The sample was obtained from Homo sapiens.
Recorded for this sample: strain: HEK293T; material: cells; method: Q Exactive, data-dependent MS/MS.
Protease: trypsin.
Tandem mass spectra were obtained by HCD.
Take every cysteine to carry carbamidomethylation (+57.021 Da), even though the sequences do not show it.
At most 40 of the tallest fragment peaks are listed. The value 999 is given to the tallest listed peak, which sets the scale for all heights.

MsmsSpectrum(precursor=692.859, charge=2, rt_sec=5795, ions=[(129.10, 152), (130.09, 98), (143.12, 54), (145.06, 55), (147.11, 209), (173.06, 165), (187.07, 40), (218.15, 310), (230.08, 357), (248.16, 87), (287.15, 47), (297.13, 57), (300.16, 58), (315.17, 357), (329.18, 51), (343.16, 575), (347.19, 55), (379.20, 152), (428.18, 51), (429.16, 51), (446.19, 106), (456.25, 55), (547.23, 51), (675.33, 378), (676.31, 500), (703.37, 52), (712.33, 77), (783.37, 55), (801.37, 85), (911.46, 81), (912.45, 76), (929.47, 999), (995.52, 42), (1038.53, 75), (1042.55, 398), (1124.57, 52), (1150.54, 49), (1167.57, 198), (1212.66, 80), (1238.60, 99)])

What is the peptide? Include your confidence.
* (+43.01)-EGILPERAEEAK (very strong)

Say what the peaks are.
929.47 -> y8, 343.16 -> b3, 1042.55 -> y9, 230.08 -> b2, 315.17 -> a3, 218.15 -> y2, 147.11 -> y1, 1167.57 -> b10, 173.06 -> b1, 129.10 -> y1-H2O, 1238.60 -> b11, 130.09 -> y1-NH3, 911.46 -> y8-H2O, 1212.66 -> y11, 712.33 -> PERAEE internal, 912.45 -> y8-NH3, 1038.53 -> b9, 347.19 -> y3, 456.25 -> b4, 145.06 -> a1, 703.37 -> y6, 329.18 -> y3-H2O, 1150.54 -> b10-NH3

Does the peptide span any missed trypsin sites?
Missed after R7; count 1.

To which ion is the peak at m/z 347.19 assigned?
The peak at m/z 347.19 comes from y3, that is, the last 3 residues (EAK), charge 1+.

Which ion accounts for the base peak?
The peak at m/z 929.47 is assigned to y8, which represents the last 8 residues (PERAEEAK), charge 1+.